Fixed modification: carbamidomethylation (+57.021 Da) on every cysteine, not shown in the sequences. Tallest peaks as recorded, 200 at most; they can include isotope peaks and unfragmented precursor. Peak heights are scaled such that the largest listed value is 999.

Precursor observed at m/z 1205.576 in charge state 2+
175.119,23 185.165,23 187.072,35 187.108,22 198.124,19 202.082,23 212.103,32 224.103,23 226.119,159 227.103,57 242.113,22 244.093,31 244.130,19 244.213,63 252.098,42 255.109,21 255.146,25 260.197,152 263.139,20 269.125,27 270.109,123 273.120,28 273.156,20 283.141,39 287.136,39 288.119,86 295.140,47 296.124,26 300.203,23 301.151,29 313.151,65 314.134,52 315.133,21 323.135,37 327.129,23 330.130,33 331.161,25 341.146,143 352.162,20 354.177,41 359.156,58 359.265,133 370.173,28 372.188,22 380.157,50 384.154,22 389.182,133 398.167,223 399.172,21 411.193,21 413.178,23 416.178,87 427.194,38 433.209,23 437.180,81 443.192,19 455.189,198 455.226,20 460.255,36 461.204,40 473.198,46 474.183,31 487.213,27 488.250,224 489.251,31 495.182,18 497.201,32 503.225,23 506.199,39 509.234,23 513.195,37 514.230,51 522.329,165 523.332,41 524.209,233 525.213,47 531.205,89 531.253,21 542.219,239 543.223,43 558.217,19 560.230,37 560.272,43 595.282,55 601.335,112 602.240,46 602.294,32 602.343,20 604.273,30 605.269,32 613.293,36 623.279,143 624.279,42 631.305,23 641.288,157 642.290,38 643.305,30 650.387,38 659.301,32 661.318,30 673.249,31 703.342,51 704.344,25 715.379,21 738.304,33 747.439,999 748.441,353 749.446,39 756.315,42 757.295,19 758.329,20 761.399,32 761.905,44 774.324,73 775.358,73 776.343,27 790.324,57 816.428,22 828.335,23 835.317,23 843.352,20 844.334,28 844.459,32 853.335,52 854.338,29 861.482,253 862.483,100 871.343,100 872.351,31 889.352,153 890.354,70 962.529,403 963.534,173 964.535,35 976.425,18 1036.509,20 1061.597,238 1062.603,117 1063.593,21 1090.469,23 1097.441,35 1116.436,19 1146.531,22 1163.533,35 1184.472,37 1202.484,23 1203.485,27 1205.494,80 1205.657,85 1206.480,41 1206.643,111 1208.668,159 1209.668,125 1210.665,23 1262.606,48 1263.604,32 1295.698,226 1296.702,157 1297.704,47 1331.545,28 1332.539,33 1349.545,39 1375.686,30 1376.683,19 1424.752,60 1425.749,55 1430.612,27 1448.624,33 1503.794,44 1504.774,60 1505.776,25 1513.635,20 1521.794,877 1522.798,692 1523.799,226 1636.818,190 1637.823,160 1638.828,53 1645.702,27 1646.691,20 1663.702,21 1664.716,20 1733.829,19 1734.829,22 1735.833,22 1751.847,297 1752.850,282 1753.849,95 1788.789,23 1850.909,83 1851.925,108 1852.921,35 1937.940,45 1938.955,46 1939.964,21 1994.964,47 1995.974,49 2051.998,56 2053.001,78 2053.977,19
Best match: EGTAGGSVDDPESFVTNPQYVIK
Match confidence: 99%
Other candidates: none
Calculated monoisotopic mass: 2409.1336 Da
Protein's organism: Entamoeba histolytica
Measured neutral mass: 2409.137 Da
Order taken from the database: E1-G2, I22-K23
Peaks accounted for: 187.07 = b2 | 187.11 = SV internal | 198.12 = PQ-CO internal | 202.08 = GGS internal | 212.10 = NP internal | 226.12 = PQ internal | 227.10 = PE internal | 244.13 = GSV internal | 260.20 = y2 | 263.14 = YV internal | 270.11 = b3-H2O | 273.12 = AGGS internal | 287.14 = GTAG internal | 288.12 = b3 | 295.14 = TNP-H2O internal | 296.12 = PES-H2O internal | 301.15 = GGSV internal | 313.15 = TNP internal | 314.13 = PES internal | 330.13 = VDD internal | 331.16 = a4 | 341.15 = b4-H2O | 359.16 = b4 | 359.27 = y3 | 389.18 = PQY internal | 398.17 = b5-H2O | 399.17 = b5-H2O isotope | 416.18 = b5 | 455.19 = b6-H2O | 461.20 = PESF internal | 473.20 = b6 | 488.25 = PQYV internal | 489.25 = PQYV internal isotope | 503.23 = NPQY internal | 522.33 = y4 | 523.33 = y4 isotope | 542.22 = b7-H2O | 543.22 = b7-H2O isotope | 560.23 = b7 | 560.27 = PESFV internal | 601.34 = PQYVI internal | 602.34 = PQYVI internal isotope | 631.31 = a8 | 641.29 = b8-H2O | 642.29 = b8-H2O isotope | 650.39 = y5 | 659.30 = b8 | 661.32 = PESFVT internal | 747.44 = y6 | 748.44 = y6 isotope | 749.45 = y6 2nd isotope | 756.32 = b9-H2O | 761.40 = y13 2+ | 761.91 = y13 2+ isotope | 774.32 = b9 | 844.46 = y7-NH3 | 861.48 = y7 | 862.48 = y7 isotope | 871.34 = b10-H2O | 872.35 = b10-H2O isotope | 889.35 = b10 | 890.35 = b10 isotope | 962.53 = y8 | 963.53 = y8 isotope | 964.54 = y8 2nd isotope | 1061.60 = y9 | 1062.60 = y9 isotope | 1097.44 = b12-H2O | 1184.47 = b13-H2O | 1202.48 = b13 | 1203.49 = b13 isotope | 1208.67 = y10 | 1209.67 = y10 isotope | 1210.67 = y10 2nd isotope | 1295.70 = y11 | 1296.70 = y11 isotope | 1297.70 = y11 2nd isotope | 1331.55 = b14-H2O | 1332.54 = b14-H2O isotope | 1349.55 = b14 | 1424.75 = y12 | 1425.75 = y12 isotope | 1430.61 = b15-H2O | 1448.62 = b15 | 1503.79 = y13-H2O | 1504.77 = y13-NH3 | 1505.78 = y13-NH3 isotope | 1521.79 = y13 | 1522.80 = y13 isotope | 1523.80 = y13 2nd isotope | 1636.82 = y14 | 1637.82 = y14 isotope | 1638.83 = y14 2nd isotope | 1645.70 = b17-H2O | 1663.70 = b17 | 1664.72 = b17 isotope | 1733.83 = y15-H2O | 1734.83 = y15-H2O isotope | 1735.83 = y15-H2O 2nd isotope | 1751.85 = y15 | 1752.85 = y15 isotope | 1753.85 = y15 2nd isotope | 1850.91 = y16 | 1851.93 = y16 isotope | 1852.92 = y16 2nd isotope | 1937.94 = y17 | 1938.96 = y17 isotope | 1939.96 = y17 2nd isotope | 1994.96 = y18 | 1995.97 = y18 isotope | 2052.00 = y19 | 2053.00 = y19 isotope

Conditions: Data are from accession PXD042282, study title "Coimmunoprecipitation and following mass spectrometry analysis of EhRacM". Organism of origin: Entamoeba histolytica HM-1:IMSS. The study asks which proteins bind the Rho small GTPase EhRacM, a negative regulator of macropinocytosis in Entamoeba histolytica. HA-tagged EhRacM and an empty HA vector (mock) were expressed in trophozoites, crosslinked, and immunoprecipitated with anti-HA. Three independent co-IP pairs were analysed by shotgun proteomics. The sample: strain: HM-1:IMSS; material: trophozoites; genotype: empty vector (pEhEx-HA mock); treatment: DSP crosslinking; medium: BIS medium; extract: anti-HA co-immunoprecipitation eluate. The proteins had been digested by trypsin. Analysis was carried out on Orbitrap Fusion Lumos.